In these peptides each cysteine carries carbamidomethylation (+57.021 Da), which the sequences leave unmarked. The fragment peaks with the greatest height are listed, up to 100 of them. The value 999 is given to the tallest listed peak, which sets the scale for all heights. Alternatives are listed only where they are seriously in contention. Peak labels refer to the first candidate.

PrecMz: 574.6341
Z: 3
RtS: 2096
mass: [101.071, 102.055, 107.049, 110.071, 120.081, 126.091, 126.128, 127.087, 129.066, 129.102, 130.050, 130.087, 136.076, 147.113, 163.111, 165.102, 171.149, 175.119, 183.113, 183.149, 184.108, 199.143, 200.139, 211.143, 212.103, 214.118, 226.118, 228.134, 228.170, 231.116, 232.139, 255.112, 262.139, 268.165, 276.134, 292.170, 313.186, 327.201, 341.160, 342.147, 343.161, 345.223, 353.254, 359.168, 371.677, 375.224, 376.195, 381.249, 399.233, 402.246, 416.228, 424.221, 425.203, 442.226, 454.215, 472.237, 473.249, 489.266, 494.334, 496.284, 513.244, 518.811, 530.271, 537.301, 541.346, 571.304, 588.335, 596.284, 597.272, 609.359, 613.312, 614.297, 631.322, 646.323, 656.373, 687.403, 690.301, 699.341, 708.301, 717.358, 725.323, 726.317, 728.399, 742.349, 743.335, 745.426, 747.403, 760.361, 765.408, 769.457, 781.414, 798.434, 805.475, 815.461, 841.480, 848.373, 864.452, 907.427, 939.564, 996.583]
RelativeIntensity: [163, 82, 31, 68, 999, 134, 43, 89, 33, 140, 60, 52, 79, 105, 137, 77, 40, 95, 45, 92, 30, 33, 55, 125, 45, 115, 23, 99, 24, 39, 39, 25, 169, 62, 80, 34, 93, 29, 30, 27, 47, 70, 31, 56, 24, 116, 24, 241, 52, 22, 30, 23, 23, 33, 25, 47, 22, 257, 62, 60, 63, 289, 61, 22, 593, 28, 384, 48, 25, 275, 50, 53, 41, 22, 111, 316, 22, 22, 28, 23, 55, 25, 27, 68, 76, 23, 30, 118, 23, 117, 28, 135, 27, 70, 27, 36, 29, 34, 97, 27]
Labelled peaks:
ion	m/z
Q immonium	101.071
E immonium	102.055
F immonium	120.081
y1-H2O	129.102
y1-NH3	130.087
y1	147.113
VV-CO internal	171.149
a2	184.108
VV internal	199.143
QV-CO internal	200.139
b2	212.103
VN internal	214.118
QV internal	228.134
y2	262.139
FQ internal	276.134
VVN internal	313.186
QVV internal	327.201
b3-H2O	341.160
b3-NH3	342.147
NLD internal	343.161
b3	359.168
b6-H2O²⁺	371.677
y3	375.224
y7-H2O²⁺	399.233
PFK(carb) internal	416.228
VNLD internal	442.226
b7²⁺	454.215
y4-NH3	472.237
y4	489.266
b4-NH3	513.244
b4	530.271
y5-NH3	571.304
y5	588.335
b5-H2O	613.312
b5-NH3	614.297
b5	631.322
PFK(carb)TE internal	646.323
y6	687.403
b6-H2O	742.349
b6-NH3	743.335
b6	760.361
y7-NH3	798.434
y7	815.461
b7	907.427
Candidate sequences:
#1 NPFK(carb)TEFQVVNLDK (0.90)
Modifications: carbamylation on K4
Formula: C78H120N20O24
Monoisotopic mass: 1720.8784 Da
Share of listed intensity explained: 54%
Bond coverage: 12 of 13
Species: Streptomyces coelicolor
Precursor neutral mass: 1720.880 Da
Order taken from the database: N1-P2

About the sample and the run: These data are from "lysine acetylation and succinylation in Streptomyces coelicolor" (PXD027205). The analysed material came from Streptomyces coelicolor. Mycelium from TSB with 50 mM glucose was lysed in urea buffer with deacetylase inhibitors, TCA-precipitated and trypsin-digested. Acetyl- or succinyl-lysine peptides were enriched with antibody beads and run by nanoLC-MS/MS, data-dependent top 20, on a Q Exactive Orbitrap. Recorded for this sample: strain: M145; material: mycelium cells; medium: TSB with 50 mM glucose; time: log phase, 2 days. Digestion: trypsin. Instrument: Q Exactive HF-X; fragmentation: HCD.